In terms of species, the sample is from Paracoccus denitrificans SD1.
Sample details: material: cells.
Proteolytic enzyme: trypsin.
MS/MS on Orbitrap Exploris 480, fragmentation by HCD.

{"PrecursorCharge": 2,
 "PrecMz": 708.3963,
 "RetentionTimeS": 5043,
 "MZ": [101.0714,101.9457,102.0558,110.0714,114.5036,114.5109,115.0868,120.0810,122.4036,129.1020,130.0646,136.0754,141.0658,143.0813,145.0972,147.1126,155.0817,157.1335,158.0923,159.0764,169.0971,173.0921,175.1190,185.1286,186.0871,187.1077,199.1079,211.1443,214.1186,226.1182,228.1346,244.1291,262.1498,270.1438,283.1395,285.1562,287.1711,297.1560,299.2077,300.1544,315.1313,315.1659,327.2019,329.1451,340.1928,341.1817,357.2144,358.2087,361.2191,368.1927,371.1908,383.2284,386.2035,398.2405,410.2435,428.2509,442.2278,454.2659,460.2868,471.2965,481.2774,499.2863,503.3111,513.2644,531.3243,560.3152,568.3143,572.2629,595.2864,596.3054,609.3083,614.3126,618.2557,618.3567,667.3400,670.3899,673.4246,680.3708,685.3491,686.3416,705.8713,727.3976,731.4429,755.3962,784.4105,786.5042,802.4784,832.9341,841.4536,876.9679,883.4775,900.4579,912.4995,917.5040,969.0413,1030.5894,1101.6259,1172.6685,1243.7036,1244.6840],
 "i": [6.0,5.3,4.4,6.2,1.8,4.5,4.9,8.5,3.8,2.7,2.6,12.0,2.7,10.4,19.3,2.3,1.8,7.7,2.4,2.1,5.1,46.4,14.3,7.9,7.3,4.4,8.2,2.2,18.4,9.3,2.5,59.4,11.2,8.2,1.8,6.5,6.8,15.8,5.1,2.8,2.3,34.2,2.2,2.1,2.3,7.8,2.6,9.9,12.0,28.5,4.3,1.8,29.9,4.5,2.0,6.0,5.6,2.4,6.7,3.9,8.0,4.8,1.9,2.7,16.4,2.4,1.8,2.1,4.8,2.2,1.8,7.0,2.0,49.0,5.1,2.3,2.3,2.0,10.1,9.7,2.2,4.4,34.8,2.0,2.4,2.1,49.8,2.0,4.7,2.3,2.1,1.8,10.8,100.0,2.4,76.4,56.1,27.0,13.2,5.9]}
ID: TAAAALDALSAVVSR 0.99
Formula: C60H106N18O21 | Theoretical neutral mass: 1414.7780 Da | Precursor mass error: +0.0 ppm | Share of listed intensity explained: 80% | Backbone bonds with an ion: 13 of 14 | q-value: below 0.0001 | From protein: Histone family protein DNA-binding protein (Pden_0405, A1AZ25) | Residues: 28-42
Fragment assignments: y1 = 175.1190, y2 = 262.1498, y3 = 361.2191, y4 = 460.2868, y5 = 531.3243, y6 = 618.3567, y7 = 731.4429, y8 = 802.4784, y9 = 917.5040, y10 = 1030.5894, y11 = 1101.6259, y12 = 1172.6685, y13 = 1243.7036, b2 = 173.0921, b3 = 244.1291, b4 = 315.1659, b5 = 386.2035, b6 = 499.2863, b7 = 614.3126, b8 = 685.3491, y1-NH3 = 158.0923, y7-H2O^2 = 357.2144, b2-H2O = 155.0817, b3-H2O = 226.1182, b4-H2O = 297.1560, b5-H2O = 368.1927, b6-H2O = 481.2774, b7-H2O = 596.3054, b8-H2O = 667.3400, a2 = 145.0972, a4 = 287.1711, a5 = 358.2087, AA-CO internal = 115.0868, SA-H2O internal = 141.0658, AA internal = 143.0813, AL-CO internal = 157.1335, SA internal = 159.0764, VS-H2O internal = 169.0971, AL internal = 185.1286, VS internal = 187.1077, AAA internal = 214.1186, AAAA internal = 285.1562, ALD internal = 300.1544, AAAL internal = 327.2019, AALD internal = 371.1908